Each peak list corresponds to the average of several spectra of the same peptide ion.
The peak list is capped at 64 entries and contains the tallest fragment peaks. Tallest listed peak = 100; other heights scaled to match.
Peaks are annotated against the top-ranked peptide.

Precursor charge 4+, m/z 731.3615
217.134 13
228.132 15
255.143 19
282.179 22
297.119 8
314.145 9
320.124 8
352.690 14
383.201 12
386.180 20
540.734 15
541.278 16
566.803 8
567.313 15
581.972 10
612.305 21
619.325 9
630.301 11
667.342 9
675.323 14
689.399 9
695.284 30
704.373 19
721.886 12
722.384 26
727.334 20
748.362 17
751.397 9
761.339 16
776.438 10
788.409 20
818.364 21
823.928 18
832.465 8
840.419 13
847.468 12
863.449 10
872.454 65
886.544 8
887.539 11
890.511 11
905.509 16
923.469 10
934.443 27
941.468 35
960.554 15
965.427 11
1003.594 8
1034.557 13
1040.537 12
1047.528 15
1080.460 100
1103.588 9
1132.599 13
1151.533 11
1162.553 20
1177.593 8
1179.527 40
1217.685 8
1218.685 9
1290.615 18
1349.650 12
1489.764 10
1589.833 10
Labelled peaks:
  255.143 y2 +VH
  383.201 y4 +GA
  541.278 y6 +GT
  612.305 y7 +A
  727.334 y8 +D
  840.419 y9 +L
  941.468 y10 +T
  1040.537 y11 +V
  1177.593 y12 +H
  1349.650 y14 +GD
  675.323 y14(2+)
  788.409 y16(2+) +IL
  823.928 y17(2+) +A
  872.454 y18(2+) +P
  581.972 y18(3+)
  386.180 b3 +FTH
  630.301 b5 +PF
  761.339 b6 +M
  818.364 b7 +G
  965.427 b8 +F
  1080.460 b9 +D
  540.734 b9(2+)
  1179.527 b10 +V
  863.449 y18-H2O(2+)
  1151.533 a10
  228.132 internal GAV
  282.179 internal PAI
  320.124 internal GFD
  567.313 internal PAILGD
  695.284 internal PFMGFD
Peptide call: FTHPFMGFDVPAILGDHVTLDAGTGAVH
Estimated confidence: 99%
Other possibilities: none
Elemental formula: C134H196N34O38S
Monoisotopic mass: 2921.4170 Da
Backbone bonds with an ion: 19 of 27
Source protein: Isoleucine--tRNA ligase (ileS, P00956)
Taxon: Escherichia coli
Residues the ladder does not order: F1-H3, P4-F5, G15-D16, G23-T24, G25-A26, V27-H28

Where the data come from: Derived from Escherichia coli. Fragmentation = HCD.